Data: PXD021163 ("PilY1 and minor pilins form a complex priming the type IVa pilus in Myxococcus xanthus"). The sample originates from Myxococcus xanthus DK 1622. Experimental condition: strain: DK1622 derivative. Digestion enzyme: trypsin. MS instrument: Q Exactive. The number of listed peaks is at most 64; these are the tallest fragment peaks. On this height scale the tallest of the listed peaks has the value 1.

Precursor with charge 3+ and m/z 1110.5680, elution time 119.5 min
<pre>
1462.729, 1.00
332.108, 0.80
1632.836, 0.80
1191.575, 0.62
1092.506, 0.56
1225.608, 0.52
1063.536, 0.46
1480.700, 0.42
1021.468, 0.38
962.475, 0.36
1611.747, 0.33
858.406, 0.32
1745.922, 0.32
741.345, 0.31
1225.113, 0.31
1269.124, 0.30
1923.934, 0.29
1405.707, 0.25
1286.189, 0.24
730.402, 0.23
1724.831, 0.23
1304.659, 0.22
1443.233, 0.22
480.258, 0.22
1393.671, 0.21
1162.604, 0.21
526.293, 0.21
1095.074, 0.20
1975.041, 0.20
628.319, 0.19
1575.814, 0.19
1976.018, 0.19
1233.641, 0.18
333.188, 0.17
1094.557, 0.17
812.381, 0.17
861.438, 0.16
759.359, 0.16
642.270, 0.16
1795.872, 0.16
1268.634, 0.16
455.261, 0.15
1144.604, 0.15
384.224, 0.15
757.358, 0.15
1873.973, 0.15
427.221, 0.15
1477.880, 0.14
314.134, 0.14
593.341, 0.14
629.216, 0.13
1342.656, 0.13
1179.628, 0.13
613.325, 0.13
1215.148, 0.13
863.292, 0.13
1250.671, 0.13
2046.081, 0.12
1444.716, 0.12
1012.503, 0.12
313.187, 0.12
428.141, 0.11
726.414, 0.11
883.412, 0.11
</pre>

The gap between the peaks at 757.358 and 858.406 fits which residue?
The gap equals 101.048 and corresponds to threonine (T), which has a residue mass of 101.048.

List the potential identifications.
SEDLGTGVAAAAVAAATQLGIGTIVAYTESGHTAR 99%

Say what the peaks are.
1462.729 [y14], 332.108 [b3], 1632.836 [y16], 1191.575 [y11], 1092.506 [y10], 1021.468 [y9], 858.406 [y8], 1745.922 [y17], 741.345 [b8-H2O], 1405.707 [y13], 1286.189 [y27^2], 1304.659 [y12], 1975.041 [y19], 628.319 [y6], 1575.814 [y15], 1094.557 [y22^2], 812.381 [b9-H2O], 759.359 [b8], 642.270 [b7-H2O], 757.358 [y7], 1873.973 [y18], 1179.628 [y24^2], 1215.148 [y25^2], 1250.671 [y26^2], 2046.081 [y20], 1444.716 [y14-H2O], 313.187 [int. VAAA], 883.412 [b10-H2O]